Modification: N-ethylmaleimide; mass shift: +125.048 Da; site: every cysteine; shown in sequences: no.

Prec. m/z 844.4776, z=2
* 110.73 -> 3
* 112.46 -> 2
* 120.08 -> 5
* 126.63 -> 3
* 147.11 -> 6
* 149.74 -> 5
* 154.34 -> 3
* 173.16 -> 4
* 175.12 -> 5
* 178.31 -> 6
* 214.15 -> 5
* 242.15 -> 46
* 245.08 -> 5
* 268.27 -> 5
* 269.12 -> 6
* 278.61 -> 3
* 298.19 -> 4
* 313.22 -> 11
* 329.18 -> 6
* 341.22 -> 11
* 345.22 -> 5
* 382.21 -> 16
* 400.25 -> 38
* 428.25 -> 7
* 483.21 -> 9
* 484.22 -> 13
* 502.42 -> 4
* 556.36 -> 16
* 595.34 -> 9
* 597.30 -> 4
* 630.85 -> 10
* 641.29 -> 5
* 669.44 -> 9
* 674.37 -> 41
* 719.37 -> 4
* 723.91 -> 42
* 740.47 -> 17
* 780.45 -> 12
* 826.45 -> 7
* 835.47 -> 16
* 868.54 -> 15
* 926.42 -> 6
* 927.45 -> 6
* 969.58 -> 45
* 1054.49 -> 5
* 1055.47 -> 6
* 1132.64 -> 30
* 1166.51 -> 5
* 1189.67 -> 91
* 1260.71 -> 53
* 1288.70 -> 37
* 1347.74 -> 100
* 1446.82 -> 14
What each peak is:
ion	m/z
y1	147.11
y4	400.25
y5	556.36
y6	669.44
y7	740.47
y8	868.54
y9	969.58
y10	1132.64
y11	1189.67
y11 2+	595.34
y12	1260.71
y12 2+	630.85
y13	1347.74
y13 2+	674.37
y14 2+	723.91
y15 2+	780.45
b3	242.15
b4	341.22
b5	428.25
b8	719.37
b13	1288.70
a3	214.15
a4	313.22
parent-H2O 2+	835.47
Peptide: AGIVSAGYTQALRPGVK
ID confidence: almost certain
Molecular formula: C75H126N22O22
Calculated monoisotopic mass: 1686.9417 Da
Precursor mass error: -0.6 ppm
Share of listed intensity explained: 80%
Cleavages seen: 13 of 16

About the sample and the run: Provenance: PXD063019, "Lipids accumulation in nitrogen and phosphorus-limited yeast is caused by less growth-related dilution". Species listed for the study: Yarrowia lipolytica and Rhodotorula toruloides. Experimental condition: strain: IFO0880; material: cells; method: label-free data-dependent acquisition, Orbitrap Fusion Lumos. Protease used: trypsin. Fragmentation by HCD.